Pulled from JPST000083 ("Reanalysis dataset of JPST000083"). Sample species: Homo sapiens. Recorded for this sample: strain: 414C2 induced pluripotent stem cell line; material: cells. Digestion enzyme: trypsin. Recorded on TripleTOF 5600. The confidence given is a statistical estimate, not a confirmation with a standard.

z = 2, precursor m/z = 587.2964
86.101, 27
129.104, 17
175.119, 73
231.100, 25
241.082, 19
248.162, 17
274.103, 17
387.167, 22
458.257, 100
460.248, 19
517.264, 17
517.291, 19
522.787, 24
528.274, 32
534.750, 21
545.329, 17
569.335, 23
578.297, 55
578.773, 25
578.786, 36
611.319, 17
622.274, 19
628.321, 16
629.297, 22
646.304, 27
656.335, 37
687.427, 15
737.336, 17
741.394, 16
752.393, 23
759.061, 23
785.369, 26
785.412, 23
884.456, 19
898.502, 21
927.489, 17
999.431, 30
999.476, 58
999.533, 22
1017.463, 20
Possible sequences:
  EELRELNDR: near certain
PTMs: none | Theoretical neutral mass: 1172.5786 Da | Matched intensity: 49% | Residues whose order the peaks leave open: L3-R4, L6-N7
Ions assigned:
86.101, 27 [?]
129.104, 17 [?]
175.119, 73 [y1]
231.100, 25 [a2]
241.082, 19 [b2-H2O]
248.162, 17 [?]
274.103, 17 [?]
387.167, 22 [y3-NH3]
458.257, 100 [y7(2+)]
460.248, 19 [?]
517.264, 17 [y4]
517.291, 19 [?]
522.787, 24 [?]
528.274, 32 [b4]
534.750, 21 [?]
545.329, 17 [?]
569.335, 23 [?]
578.297, 55 [prec-H2O(2+)]
578.773, 25 [?]
578.786, 36 [prec-NH3(2+)]
611.319, 17 [?]
622.274, 19 [?]
628.321, 16 [?]
629.297, 22 [y5-NH3]
646.304, 27 [y5]
656.335, 37 [?]
687.427, 15 [?]
737.336, 17 [?]
741.394, 16 [?]
752.393, 23 [b6-H2O]
759.061, 23 [?]
785.369, 26 [?]
785.412, 23 [?]
884.456, 19 [b7]
898.502, 21 [?]
927.489, 17 [?]
999.431, 30 [?]
999.476, 58 [b8]
999.533, 22 [?]
1017.463, 20 [?]